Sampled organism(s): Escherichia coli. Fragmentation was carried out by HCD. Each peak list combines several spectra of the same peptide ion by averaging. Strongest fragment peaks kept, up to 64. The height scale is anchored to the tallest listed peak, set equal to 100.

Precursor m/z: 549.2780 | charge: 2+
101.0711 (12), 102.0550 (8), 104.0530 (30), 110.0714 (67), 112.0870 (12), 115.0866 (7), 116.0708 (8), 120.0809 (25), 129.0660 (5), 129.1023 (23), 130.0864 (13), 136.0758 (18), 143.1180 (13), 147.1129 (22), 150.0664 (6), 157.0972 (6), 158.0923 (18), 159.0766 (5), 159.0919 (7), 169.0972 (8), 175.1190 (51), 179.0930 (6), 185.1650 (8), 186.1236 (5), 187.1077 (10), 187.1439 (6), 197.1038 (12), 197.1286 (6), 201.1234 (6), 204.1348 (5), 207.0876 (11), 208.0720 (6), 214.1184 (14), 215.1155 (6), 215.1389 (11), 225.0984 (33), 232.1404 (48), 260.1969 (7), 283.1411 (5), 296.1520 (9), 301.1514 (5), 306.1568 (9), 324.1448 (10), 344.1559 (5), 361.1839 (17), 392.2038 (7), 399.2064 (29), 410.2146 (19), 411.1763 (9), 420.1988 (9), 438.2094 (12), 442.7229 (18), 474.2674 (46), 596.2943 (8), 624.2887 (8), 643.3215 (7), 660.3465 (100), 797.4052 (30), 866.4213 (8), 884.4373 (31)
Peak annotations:
102.0550 → immonium E
110.0714 → immonium H
112.0870 → immonium R-NH3
129.1023 → internal-GV-CO
157.0972 → internal-GV
158.0923 → y1-NH3+
159.0919 → immonium W
169.0972 → internal-VS-H2O
175.1190 → y1+
186.1236 → a3+
187.1077 → internal-VS
197.1038 → internal-SH-CO
207.0876 → internal-SH-H2O
214.1184 → b3+
215.1155 → y2-NH3+
225.0984 → internal-SH
232.1404 → y2+
283.1411 → b4-H2O+
296.1520 → internal-HW-CO
301.1514 → b4+
324.1448 → internal-HW
344.1559 → y3-NH3+
361.1839 → y3+
399.2064 → y6++
410.2146 → a5+
411.1763 → internal-SHW
420.1988 → b5-H2O+
438.2094 → b5+
442.7229 → y7++
474.2674 → y4+
596.2943 → a6+
624.2887 → b6+
643.3215 → y5-NH3+
660.3465 → y5+
797.4052 → y6+
866.4213 → b8+
884.4373 → y7+
Rank 1: GGVSHWLEGR (firm)
Calculated mass: 1096.5414 Da; Matched intensity: 75%; Protein match: Uncharacterized protein YffS (yffS, P76550); Position in protein: 52-61; Order not shown by the fragments: G1-V3